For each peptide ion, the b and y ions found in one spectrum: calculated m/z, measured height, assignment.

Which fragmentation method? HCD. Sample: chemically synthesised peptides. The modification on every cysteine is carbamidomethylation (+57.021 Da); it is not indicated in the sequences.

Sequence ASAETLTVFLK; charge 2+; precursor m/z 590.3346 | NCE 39
mz:147.1128 intensity:480 id:y1+
mz:159.0764 intensity:689 id:b2+
mz:230.1135 intensity:70 id:b3+
mz:260.1969 intensity:480 id:y2+
mz:359.1561 intensity:50 id:b4+
mz:407.2653 intensity:999 id:y3+
mz:411.2602 intensity:10 id:y7++
mz:460.2038 intensity:20 id:b5+
mz:506.3337 intensity:380 id:y4+
mz:607.3813 intensity:569 id:y5+
mz:720.4655 intensity:300 id:y6+
mz:821.5131 intensity:430 id:y7+
mz:950.5557 intensity:160 id:y8+
mz:1021.5928 intensity:90 id:y9+
mz:1108.6249 intensity:20 id:y10+

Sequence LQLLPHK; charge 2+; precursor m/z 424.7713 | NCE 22
mz:147.1128 intensity:50 id:y1+
mz:242.1499 intensity:589 id:b2+
mz:284.1717 intensity:50 id:y2+
mz:355.2340 intensity:160 id:b3+
mz:368.2292 intensity:160 id:y6++
mz:381.2245 intensity:400 id:y3+
mz:468.3181 intensity:40 id:b4+
mz:494.3085 intensity:180 id:y4+
mz:607.3926 intensity:999 id:y5+
mz:702.4297 intensity:40 id:b6+
mz:735.4512 intensity:110 id:y6+

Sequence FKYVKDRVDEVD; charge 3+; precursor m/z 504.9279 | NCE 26
mz:134.0448 intensity:400 id:y1+
mz:233.1132 intensity:40 id:y2+
mz:276.1707 intensity:100 id:b2+
mz:439.2340 intensity:40 id:b3+
mz:538.3024 intensity:20 id:b4+
mz:576.3140 intensity:130 id:b9++
mz:619.3066 intensity:140 id:y10++
mz:640.8353 intensity:999 id:b10++
mz:683.3541 intensity:50 id:y11++
mz:690.3695 intensity:609 id:b11++
mz:1280.6633 intensity:10 id:b10+